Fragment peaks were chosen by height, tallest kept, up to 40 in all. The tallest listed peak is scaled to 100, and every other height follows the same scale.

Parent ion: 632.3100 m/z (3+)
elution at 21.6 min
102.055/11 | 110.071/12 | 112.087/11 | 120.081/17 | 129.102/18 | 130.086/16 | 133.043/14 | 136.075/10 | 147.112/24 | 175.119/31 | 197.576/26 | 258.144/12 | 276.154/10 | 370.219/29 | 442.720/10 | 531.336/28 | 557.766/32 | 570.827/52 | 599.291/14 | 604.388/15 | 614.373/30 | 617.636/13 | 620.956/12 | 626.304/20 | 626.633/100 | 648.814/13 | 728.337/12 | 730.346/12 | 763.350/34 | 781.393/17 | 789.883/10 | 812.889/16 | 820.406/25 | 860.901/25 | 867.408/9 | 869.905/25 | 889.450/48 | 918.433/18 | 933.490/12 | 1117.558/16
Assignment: RNVPQGETEREYFNR, confident
PTMs: none
Formula: C80H123N27O27
Calculated monoisotopic mass: 1893.9082 Da
Precursor error: -0.0 ppm
Share of listed intensity explained: 52%
Backbone bonds with an ion: 9 of 14
Precursor neutral mass: 1893.908 Da
What each peak is:
* 175.12 = y1
* 599.29 = y4
* 728.34 = y5
* 442.72 = y6++
* 557.77 = y8++
* 763.35 = y12++
* 812.89 = y13++
* 869.91 = y14++
* 370.22 = b3
* 781.39 = b7
* 648.81 = b11++
* 730.35 = b12++
* 860.90 = b14++
* 867.41 = y6-NH3
* 626.30 = precursor-H2O+++
* 626.63 = precursor-NH3+++
* 102.06 = E immonium
* 112.09 = R-NH3 immonium
* 120.08 = F immonium
* 136.08 = Y immonium

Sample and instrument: Sample from Homo sapiens. Experimental condition: strain: HEK293; material: cells; extract: total proteome; method: SILAC labelling; fraction: 02. Digestion enzyme: trypsin. Fragmentation used: HCD.